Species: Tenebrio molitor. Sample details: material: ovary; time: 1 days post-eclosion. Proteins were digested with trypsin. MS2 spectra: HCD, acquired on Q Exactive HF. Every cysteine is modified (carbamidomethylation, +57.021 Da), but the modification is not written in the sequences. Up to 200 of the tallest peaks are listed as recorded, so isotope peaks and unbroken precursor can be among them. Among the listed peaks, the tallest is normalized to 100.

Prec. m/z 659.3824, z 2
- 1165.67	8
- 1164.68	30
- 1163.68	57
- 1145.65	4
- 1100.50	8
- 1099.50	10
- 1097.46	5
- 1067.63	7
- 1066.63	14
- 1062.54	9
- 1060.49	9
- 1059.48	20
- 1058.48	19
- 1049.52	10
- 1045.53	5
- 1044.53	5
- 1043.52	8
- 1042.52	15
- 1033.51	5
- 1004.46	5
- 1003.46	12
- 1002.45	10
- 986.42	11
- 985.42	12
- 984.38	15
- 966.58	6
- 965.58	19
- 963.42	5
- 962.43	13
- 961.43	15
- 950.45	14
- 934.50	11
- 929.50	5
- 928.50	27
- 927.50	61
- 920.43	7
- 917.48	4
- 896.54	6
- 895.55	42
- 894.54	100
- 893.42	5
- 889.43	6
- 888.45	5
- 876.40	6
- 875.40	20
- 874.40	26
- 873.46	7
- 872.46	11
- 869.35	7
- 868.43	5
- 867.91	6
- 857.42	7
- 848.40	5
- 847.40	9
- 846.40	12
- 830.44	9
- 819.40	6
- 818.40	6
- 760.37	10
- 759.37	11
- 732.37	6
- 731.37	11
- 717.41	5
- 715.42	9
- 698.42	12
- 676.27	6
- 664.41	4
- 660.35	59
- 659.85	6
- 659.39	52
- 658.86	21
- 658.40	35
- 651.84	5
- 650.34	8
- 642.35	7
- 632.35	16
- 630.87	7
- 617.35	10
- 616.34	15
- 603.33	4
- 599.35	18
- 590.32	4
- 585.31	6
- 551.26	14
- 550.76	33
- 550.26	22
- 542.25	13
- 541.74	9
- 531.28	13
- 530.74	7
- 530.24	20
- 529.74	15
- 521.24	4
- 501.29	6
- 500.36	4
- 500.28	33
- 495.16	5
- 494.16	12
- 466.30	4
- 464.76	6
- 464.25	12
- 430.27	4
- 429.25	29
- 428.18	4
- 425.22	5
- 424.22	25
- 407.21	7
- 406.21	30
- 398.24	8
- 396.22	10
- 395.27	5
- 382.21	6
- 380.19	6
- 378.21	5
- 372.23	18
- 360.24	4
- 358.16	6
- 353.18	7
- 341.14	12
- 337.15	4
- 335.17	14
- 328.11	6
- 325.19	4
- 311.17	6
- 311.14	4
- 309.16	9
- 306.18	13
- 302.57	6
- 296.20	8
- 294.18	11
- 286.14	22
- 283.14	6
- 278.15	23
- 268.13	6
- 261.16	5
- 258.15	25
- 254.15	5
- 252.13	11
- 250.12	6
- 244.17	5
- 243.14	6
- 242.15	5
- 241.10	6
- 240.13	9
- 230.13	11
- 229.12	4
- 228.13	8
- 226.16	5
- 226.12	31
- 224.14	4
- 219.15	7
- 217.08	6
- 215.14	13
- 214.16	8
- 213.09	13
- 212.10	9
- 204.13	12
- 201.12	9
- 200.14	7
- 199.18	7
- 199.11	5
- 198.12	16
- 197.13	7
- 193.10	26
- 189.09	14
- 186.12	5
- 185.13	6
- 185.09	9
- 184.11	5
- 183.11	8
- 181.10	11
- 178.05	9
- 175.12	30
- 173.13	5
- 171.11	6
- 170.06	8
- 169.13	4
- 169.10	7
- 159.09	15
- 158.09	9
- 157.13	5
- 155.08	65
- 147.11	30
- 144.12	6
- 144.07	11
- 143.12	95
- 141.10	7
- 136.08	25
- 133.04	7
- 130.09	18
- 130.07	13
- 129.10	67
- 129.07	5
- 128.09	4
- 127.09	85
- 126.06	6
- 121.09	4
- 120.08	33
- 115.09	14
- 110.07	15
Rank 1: GPPTAPVVVAGPAGK (0.99)
Mods: none
Calculated mass: 1316.7452 Da
Precursor mass error: +3.8 ppm
Share of listed intensity explained: 34%
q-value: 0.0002
From protein: Cuticular protein (ACP17, Q27016)
Protein positions: 139-153
Taxon: Tenebrio molitor
Order taken from the database: P6-V7, P12-A13
Peak identities: 147.11 y1, 204.13 y2, 372.23 y4, 429.25 y5, 500.28 y6, 599.35 y7, 698.42 y8, 894.54 y10, 965.58 y11, 1066.63 y12, 1163.68 y13, 630.87 y14++, 155.08 b2, 252.13 b3, 353.18 b4, 424.22 b5, 129.10 y1-H2O, 130.09 y1-NH3, 186.12 y2-H2O, 258.15 y3-NH3, 335.17 b4-H2O, 406.21 b5-H2O, 127.09 a2, 224.14 a3, 325.19 a4, 396.22 a5, 226.12 int(AGP), 228.13 int(VAG), 283.14 int(GPAG), 296.20 int(PVV), 395.27 int(PVVV), 464.25 int(PPTAP), 466.30 int(PVVVA), 128.09 a2 isotope, 407.21 b5-H2O isotope, 425.22 b5 isotope, 501.29 y6 isotope, 895.55 y10 isotope, 966.58 y11 isotope, 1067.63 y12 isotope, 1164.68 y13 isotope
Further peaks fit a co-eluting peptide: WAPDDDGEAIAR/2 at m/z 658.30, with 175.12 y1, 616.34 y6, 731.37 y7, 846.40 y8, 961.43 y9, 1058.48 y10